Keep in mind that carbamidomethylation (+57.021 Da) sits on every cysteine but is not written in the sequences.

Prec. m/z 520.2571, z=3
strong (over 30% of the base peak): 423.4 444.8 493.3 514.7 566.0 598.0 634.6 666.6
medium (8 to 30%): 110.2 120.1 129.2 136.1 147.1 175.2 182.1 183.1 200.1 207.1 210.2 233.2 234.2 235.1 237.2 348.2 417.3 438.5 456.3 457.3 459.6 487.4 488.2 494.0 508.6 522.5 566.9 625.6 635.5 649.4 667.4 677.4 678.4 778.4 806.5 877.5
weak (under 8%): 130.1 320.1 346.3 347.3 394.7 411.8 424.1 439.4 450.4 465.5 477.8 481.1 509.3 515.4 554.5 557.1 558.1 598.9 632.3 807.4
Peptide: QVHSNSFM[Oxidation]RPSPR
Estimated probability: 0.99
Modifications: oxidation on M8 | Formula: C65H103N23O20S | Intensity explained: 23% | Backbone bonds with an ion: 6 of 12 | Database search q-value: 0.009 | Protein match: Cell shape-determining protein MreB (mreB, P0A9X4) | Residues: 97-109
Annotated peaks: 110.2 = Imm-H, 120.1 = Imm-F, 175.2 = y1, 200.1 = a2, 210.2 = b2-H2O, 348.2 = b3-NH3, 444.8 = y11(3+), 456.3 = y4, 477.8 = y12(3+), 514.7 = parent-H2O(3+), 554.5 = y9(2+), 598.0 = y10(2+), 666.6 = y11(2+)

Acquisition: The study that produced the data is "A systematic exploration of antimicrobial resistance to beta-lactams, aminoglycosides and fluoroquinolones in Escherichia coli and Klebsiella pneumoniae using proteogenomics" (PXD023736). The specimen is from Escherichia coli. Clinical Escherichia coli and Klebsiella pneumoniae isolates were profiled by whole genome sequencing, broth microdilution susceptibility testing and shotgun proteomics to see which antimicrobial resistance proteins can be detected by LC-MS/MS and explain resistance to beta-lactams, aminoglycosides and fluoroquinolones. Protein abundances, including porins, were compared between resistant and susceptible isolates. Experimental condition: material: cell pellet; medium: Mueller-Hinton II broth; time: overnight culture. Cleavage enzyme: trypsin. These are HCD spectra acquired on Orbitrap Fusion Lumos. MS2 resolution: low (0.5 m/z tolerance).